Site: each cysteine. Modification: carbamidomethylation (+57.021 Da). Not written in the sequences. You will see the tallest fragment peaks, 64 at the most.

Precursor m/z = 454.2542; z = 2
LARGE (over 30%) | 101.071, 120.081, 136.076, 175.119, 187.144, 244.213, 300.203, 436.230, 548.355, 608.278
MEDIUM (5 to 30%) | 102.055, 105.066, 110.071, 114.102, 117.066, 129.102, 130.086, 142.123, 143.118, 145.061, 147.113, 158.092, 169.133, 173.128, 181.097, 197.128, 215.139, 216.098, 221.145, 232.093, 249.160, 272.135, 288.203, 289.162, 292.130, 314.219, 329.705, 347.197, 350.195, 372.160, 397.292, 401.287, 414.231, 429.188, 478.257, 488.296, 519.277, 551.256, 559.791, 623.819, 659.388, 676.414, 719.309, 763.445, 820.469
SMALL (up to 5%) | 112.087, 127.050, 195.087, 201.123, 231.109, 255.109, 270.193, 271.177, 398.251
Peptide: SGSQFIIR
Match confidence: 99%
Mods: none; Formula: C40H66N12O12; Calculated mass: 906.4923 Da; Bonds covered: 7 of 7; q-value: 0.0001; Observed mass: 906.494 Da
Marked peaks: 101.071 imm Q; 112.087 imm R-17; 117.066 a2; 120.081 imm F; 127.050 b2-18; 145.061 b2; 158.092 y1-17; 175.119 y1; 232.093 b3; 270.193 y2-18; 271.177 y2-17; 288.203 y2; 401.287 y3; 548.355 y4; 659.388 y5-17; 676.414 y5; 763.445 y6; 820.469 y7

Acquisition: This sample is of Entamoeba histolytica HM-1:IMSS origin. Experimental condition: strain: HM-1:IMSS; material: trophozoites; genotype: HA-EhRacM overexpression; treatment: DSP crosslinking; medium: BIS medium; extract: anti-HA co-immunoprecipitation eluate. For digestion, trypsin was used. Acquired on Orbitrap Fusion Lumos.